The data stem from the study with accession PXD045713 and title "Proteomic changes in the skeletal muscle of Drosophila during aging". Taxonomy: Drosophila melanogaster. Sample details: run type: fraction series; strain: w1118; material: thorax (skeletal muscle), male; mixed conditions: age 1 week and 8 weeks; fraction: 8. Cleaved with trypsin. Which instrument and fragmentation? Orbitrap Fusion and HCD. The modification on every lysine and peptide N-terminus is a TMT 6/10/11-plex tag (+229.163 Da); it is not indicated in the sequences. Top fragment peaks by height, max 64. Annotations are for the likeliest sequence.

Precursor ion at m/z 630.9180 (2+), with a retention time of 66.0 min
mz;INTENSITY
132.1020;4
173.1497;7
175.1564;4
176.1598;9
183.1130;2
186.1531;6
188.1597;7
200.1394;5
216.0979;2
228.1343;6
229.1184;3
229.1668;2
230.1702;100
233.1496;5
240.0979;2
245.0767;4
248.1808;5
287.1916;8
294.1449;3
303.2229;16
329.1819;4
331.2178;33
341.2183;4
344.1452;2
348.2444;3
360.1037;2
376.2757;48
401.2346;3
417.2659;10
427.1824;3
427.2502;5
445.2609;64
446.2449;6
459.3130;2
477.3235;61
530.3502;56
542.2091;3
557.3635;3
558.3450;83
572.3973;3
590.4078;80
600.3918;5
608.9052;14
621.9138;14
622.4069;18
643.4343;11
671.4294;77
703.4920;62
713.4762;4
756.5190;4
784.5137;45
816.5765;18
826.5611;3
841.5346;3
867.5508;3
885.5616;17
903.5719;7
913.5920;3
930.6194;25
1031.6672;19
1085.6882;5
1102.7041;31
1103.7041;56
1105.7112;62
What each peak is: NI-CO internal = 200.14; NI internal = 228.13; intact tag = 230.17; a1 = 303.22; b1 = 331.22; NII internal = 341.22; y1 = 376.28; a2 = 417.27; b2-H2O = 427.25; b2 = 445.26; y2-H2O = 459.31; y2 = 477.32; a3 = 530.35; b3 = 558.35; y3-H2O = 572.40; y3 = 590.41; parent-H2O++ = 621.91; parent-NH3++ = 622.41; a4 = 643.43; b4 = 671.43; y4 = 703.49; a5 = 756.52; b5 = 784.51; y5 = 816.58; b6-H2O = 867.55; b6 = 885.56; y6-NH3 = 913.59; y6 = 930.62
Likeliest peptide: TNIILTK
ID confidence: 0.99
Modifications: only the fixed ones | Elemental formula: C52[13C]8H107N11[15N]2O15 | Precursor error: -0.3 ppm | Matched intensity: 74% | From protein: Stretchin-Mlck, isoform U (Strn-Mlck, A0A0B4KG35) | Location: 2478-2484 | Organism: Drosophila melanogaster